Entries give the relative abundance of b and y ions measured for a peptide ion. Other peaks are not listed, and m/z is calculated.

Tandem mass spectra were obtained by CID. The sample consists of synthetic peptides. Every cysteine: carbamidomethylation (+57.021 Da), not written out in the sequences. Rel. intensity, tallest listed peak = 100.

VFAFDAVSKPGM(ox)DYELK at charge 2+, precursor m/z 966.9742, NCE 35
318.181 10 b3
389.239 11 y3
465.250 2 b4
483.258 1 b9 2+
552.303 57 y4
560.295 1 b11 2+
580.277 18 b5
592.287 2 y10 2+
641.821 1 y11 2+
651.314 39 b6
667.330 5 y5
677.340 21 y12 2+
691.326 3 b13 2+
734.853 3 y13 2+
750.382 56 b7
808.387 15 y14 2+
814.365 5 y6
837.379 18 b15 2+
837.414 18 b8
843.906 29 y15 2+
871.387 8 y7
893.921 7 b16 2+
917.440 5 y16 2+
1062.562 1 b10
1096.534 39 y9
1119.583 29 b11
1183.566 100 y10
1266.619 2 b12
1282.635 31 y11
1353.672 29 y12
1381.646 30 b13
1468.699 9 y13
1544.709 5 b14
1615.767 2 y14
1673.752 15 b15
1686.804 2 y15
1786.836 9 b16

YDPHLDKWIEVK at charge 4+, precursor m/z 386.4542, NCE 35
147.113 1 y1
188.116 1 y3 2+
246.181 3 y2
257.108 1 b4 2+
268.166 1 y6 3+
279.098 16 b2
290.477 1 b7 3+
306.508 1 y7 3+
313.650 1 b5 2+
337.697 2 y5 2+
344.203 1 y8 3+
371.164 1 b6 2+
375.224 2 y3
376.150 1 b3
389.889 1 y9 3+
390.198 1 b9 3+
401.745 1 y6 2+
422.240 100 y10 3+
433.212 1 b10 3+
435.211 1 b7 2+
459.258 1 y7 2+
460.582 12 y11 3+
466.235 1 b11 3+
488.308 1 y4
513.209 1 b4
515.800 3 y8 2+
528.251 1 b8 2+
584.330 3 y9 2+
584.793 3 b9 2+
626.293 1 b5
632.856 1 y10 2+
649.314 1 b10 2+
674.387 1 y5
698.848 1 b11 2+
741.320 1 b6
802.482 1 y6
917.509 1 y7
1030.593 1 y8

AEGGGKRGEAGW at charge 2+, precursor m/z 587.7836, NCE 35
201.087 5 b2
205.097 5 y1
258.108 1 b3
262.119 5 y2
315.130 1 b4
328.677 1 b7 2+
333.156 3 y3
338.164 1 y6 2+
357.188 2 b8 2+
372.151 1 b5
402.212 1 y7 2+
421.709 4 b9 2+
430.722 3 y8 2+
457.228 5 b10 2+
459.233 8 y9 2+
462.198 1 y4
485.739 7 b11 2+
487.744 100 y10 2+
500.246 1 b6
519.220 1 y5
552.265 15 y11 2+
656.347 6 b7
675.321 7 y6
713.369 11 b8
803.416 2 y7
842.411 10 b9
860.437 4 y8
913.449 5 b10
917.459 3 y9
970.470 4 b11
974.480 17 y10
1103.523 1 y11

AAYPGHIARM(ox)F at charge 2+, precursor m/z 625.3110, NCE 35
299.143 1 b6 2+
306.145 2 b3
313.122 3 y2
327.176 1 y5 2+
391.203 1 b8 2+
395.705 9 y6 2+
403.198 1 b4
424.216 2 y7 2+
460.219 3 b5
469.223 6 y3
469.254 6 b9 2+
472.742 100 y8 2+
540.260 14 y4
542.771 28 b10 2+
554.274 39 y9 2+
589.792 4 y10 2+
597.278 6 b6
653.344 8 y5
710.362 8 b7
781.399 3 b8
790.403 3 y6
847.424 5 y7
937.500 9 b9
944.477 26 y8
1084.536 1 b10
1107.540 1 y9

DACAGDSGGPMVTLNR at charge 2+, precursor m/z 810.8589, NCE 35
289.162 7 y2
347.102 6 b3
402.246 12 y3
418.139 4 b4
475.161 4 b5
503.294 100 y4
516.269 1 y10 2+
590.188 10 b6
602.293 14 y12 2+
602.362 14 y5
637.812 3 y13 2+
677.220 14 b7
717.827 28 y14 2+
733.403 1 y6
734.241 11 b8
753.345 5 y15 2+
791.262 13 b9
830.455 25 y7
887.477 21 y8
888.315 7 b10
944.498 31 y9
1019.356 9 b11
1031.530 27 y10
1118.424 69 b12
1146.557 12 y11
1203.579 26 y12
1219.472 10 b13
1274.616 13 y13
1332.556 8 b14
1434.646 1 y14
1446.599 5 b15

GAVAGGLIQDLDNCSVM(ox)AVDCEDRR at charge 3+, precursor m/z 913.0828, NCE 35
288.148 1 y4 2+
299.171 3 b4
331.220 2 y2
356.193 2 b5
368.164 3 y5 2+
413.214 2 b6
425.677 3 y6 2+
446.247 1 y3
475.211 1 y7 2+
526.298 8 b7
575.290 1 y4
584.248 3 y9 2+
639.382 14 b8
677.298 4 y11 2+
735.320 2 y5
757.313 4 y12 2+
767.441 7 b9
814.335 18 y13 2+
850.347 1 y6
871.848 11 y14 2+
882.468 6 b10
928.390 14 y15 2+
949.416 1 y7
985.904 39 y16 2+
995.552 3 b11
1049.933 77 y17 2+
1106.475 100 y18 2+
1110.579 2 b12
1163.017 21 y19 2+
1167.488 1 y9
1191.528 42 y20 2+
1220.038 93 y21 2+
1224.622 1 b13
1255.557 37 y22 2+
1266.557 1 y10
1282.065 1 b24 2+
1305.091 1 y23 2+
1340.610 1 y24 2+
1353.589 1 y11
1384.653 1 b14
1471.685 1 b15
1570.753 1 b16
1627.662 1 y13
1717.788 1 b17
1788.825 1 b18
1855.773 1 y15
1887.894 1 b19

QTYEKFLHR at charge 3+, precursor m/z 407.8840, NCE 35
156.593 9 y2 2+
175.119 35 y1
213.135 13 y3 2+
230.114 9 b2
286.669 75 y4 2+
312.178 51 y2
325.661 4 b5 2+
350.716 39 y5 2+
393.177 10 b3
399.195 33 b6 2+
415.238 10 y6 2+
425.262 36 y3
455.737 5 b7 2+
496.769 100 y7 2+
522.219 10 b4
524.267 18 b8 2+
547.293 25 y8 2+
572.330 30 y4
650.314 5 b5
700.425 1 y5
797.383 1 b6

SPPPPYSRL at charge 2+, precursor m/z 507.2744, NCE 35
185.092 5 b2
282.145 3 b3
288.203 1 y2
318.179 2 y5 2+
366.706 4 y6 2+
375.235 1 y3
379.198 1 b4
415.232 100 y7 2+
441.727 1 b8 2+
463.758 6 y8 2+
476.250 1 b5
538.298 1 y4
635.351 3 y5
639.314 1 b6
726.346 1 b7
732.404 9 y6
829.457 25 y7
882.447 1 b8
926.509 1 y8